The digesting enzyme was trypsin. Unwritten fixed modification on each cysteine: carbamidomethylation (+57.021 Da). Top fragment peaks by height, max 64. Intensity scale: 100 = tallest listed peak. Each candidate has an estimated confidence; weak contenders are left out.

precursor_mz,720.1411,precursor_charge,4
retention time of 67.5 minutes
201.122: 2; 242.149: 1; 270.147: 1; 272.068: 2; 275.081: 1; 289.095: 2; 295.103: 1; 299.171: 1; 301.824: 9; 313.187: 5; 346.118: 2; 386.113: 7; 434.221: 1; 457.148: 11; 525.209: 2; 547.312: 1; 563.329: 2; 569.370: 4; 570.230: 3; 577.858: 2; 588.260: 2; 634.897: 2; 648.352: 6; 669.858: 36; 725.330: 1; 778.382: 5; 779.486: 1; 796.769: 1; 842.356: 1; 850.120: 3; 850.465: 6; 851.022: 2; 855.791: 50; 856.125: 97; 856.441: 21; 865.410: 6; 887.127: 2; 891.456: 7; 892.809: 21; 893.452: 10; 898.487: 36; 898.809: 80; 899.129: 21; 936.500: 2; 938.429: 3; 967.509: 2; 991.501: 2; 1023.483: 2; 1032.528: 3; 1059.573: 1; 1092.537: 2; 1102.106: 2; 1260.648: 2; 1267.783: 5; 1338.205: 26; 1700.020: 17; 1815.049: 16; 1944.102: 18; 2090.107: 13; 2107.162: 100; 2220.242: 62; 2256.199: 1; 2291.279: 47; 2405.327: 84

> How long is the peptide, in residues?
Length: 25 residues.

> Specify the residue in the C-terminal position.
The residue is arginine (R).

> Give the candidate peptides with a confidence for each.
AIQCNAIYEDRYLLGTSLARPIIAR, probability 99%

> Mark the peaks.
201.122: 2 int SL; 242.149: 1 int IQ; 270.147: 1 ?; 272.068: 2 ?; 275.081: 1 int CN; 289.095: 2 int QC; 295.103: 1 ?; 299.171: 1 int NAI; 301.824: 9 ?; 313.187: 5 b3; 346.118: 2 int CNA; 386.113: 7 ?; 434.221: 1 ?; 457.148: 11 ?; 525.209: 2 ?; 547.312: 1 ?; 563.329: 2 ?; 569.370: 4 y5; 570.230: 3 b5-NH3; 577.858: 2 y11^2; 588.260: 2 ?; 634.897: 2 ?; 648.352: 6 ?; 669.858: 36 ?; 725.330: 1 ?; 778.382: 5 ?; 779.486: 1 y7-NH3; 796.769: 1 ?; 842.356: 1 ?; 850.120: 3 ?; 850.465: 6 ?; 851.022: 2 ?; 855.791: 50 y22^3; 856.125: 97 y22^3 isotope; 856.441: 21 ?; 865.410: 6 ?; 887.127: 2 ?; 891.456: 7 ?; 892.809: 21 ?; 893.452: 10 ?; 898.487: 36 y23^3; 898.809: 80 ?; 899.129: 21 ?; 936.500: 2 ?; 938.429: 3 ?; 967.509: 2 ?; 991.501: 2 ?; 1023.483: 2 ?; 1032.528: 3 ?; 1059.573: 1 ?; 1092.537: 2 ?; 1102.106: 2 y19-NH3^2; 1260.648: 2 ?; 1267.783: 5 y12; 1338.205: 26 y23-H2O^2; 1700.020: 17 y15; 1815.049: 16 y16; 1944.102: 18 y17; 2090.107: 13 ?; 2107.162: 100 y18; 2220.242: 62 y19; 2256.199: 1 ?; 2291.279: 47 y20; 2405.327: 84 y21
Another precursor seems to contribute: KDTENMPPALLHHFDEIGWTLSAEK/4 at m/z 720.61, with 434.22 y4; 547.31 y5; 588.26 b5; 648.35 y6; 891.46 y8